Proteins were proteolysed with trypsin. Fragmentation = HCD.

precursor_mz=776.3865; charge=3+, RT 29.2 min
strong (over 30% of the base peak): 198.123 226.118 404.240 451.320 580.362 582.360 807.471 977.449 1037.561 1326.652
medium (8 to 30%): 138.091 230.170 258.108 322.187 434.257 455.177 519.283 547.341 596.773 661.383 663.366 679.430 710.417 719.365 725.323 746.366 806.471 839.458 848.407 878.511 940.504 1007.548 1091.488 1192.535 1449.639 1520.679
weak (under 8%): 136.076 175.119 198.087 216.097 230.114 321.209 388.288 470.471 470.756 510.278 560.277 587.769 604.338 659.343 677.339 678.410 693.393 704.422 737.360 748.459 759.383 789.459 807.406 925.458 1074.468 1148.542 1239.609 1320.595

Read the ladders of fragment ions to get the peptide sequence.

For precursor m/z 776.3865 and charge 3+: neutral mass 2326.138 Da.

Reading the y ions from the C-terminus, with water plus a proton (19.018) as the start:
y1 451.320: +432.302 = K(+304.21)
y2 582.360: +131.040 = M
y3 710.417: +128.057 = Q
y4 807.471: +97.054 = P
y5 878.511: +71.040 = A
y6 1007.548: +129.037 = E
From the final y ion to the whole peptide (MH+): 1319.60 = a gap, left open

We read the b series from the N-terminus, starting from a proton (1.007):
b ion 604.338: +603.331 = a gap, left open
b ion 719.365: +115.027 = D
b ion 848.407: +129.042 = E
b ion 977.449: +129.042 = E
b ion 1091.488: +114.039 = N
b ion 1192.535: +101.047 = T
b ion 1320.595: +128.060 = Q
b ion 1449.639: +129.044 = E
b ion 1520.679: +71.040 = A

Sequence with mass gaps: <gap 603.331>DEENTQEAPQMK[TMTpro].

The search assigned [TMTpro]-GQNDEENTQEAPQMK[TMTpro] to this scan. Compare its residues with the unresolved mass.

603.331 = [TMTpro]-GQN (calculated 603.330)
Calculated mass 2326.136 Da; observed 2326.138 Da.

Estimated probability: 99%
Ions assigned:
451.320 y1
582.360 y2
710.417 y3
807.471 y4
404.240 y4++
878.511 y5
1007.548 y6
604.338 b3
719.365 b4
848.407 b5
977.449 b6
1091.488 b7
1192.535 b8
1320.595 b9
1449.639 b10
1520.679 b11
693.393 y3-NH3
789.459 y4-H2O
1074.468 b7-NH3
198.087 int. NT-H2O
198.123 int. PQ-CO
216.097 int. NT
226.118 int. PQ
230.114 int. TQ
258.108 int. QE